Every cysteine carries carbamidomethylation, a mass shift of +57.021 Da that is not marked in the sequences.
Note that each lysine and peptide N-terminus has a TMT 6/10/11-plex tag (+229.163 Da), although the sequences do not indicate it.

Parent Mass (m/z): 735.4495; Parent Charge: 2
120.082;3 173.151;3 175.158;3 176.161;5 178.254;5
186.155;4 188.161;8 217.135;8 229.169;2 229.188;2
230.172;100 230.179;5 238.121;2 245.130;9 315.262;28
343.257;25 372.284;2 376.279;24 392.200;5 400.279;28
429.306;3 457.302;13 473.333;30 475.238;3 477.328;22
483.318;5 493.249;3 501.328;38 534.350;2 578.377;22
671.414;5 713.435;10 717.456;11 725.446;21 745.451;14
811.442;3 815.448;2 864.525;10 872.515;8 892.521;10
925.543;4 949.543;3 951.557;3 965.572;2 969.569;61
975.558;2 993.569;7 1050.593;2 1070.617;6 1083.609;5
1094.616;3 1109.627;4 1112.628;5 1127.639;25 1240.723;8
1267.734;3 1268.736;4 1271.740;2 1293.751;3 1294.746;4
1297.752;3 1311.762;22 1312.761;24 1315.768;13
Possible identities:
  LGTPFFTTK - 50%
  IGTPFFTTK - 50%
The I/L forms fit the peaks equally well.
Measured neutral mass: 1468.884 Da
Matched peaks (best match): 120.082 imm(F), 217.135 internal-PF-CO, 230.172 cleaved tag, 245.130 internal-PF, 315.262 a1, 343.257 b1, 372.284 a2, 376.279 y1, 392.200 internal-PFF, 400.279 b2, 473.333 a3, 477.328 y2, 483.318 b3-H2O, 493.249 internal-TPFF, 501.328 b3, 578.377 y3, 717.456 a5, 725.446 y4, 745.451 b5, 864.525 a6, 872.515 y5, 892.521 b6, 951.557 y6-H2O, 965.572 a7, 969.569 y6, 975.558 b7-H2O, 993.569 b7, 1070.617 y7, 1094.616 b8, 1109.627 y8-H2O, 1127.639 y8

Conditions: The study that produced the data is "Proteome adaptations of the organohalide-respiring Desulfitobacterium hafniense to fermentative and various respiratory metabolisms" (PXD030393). Taxonomy: Desulfitobacterium hafniense DCB-2. Enzyme: trypsin. Which instrument and fragmentation? Orbitrap Fusion Lumos and HCD.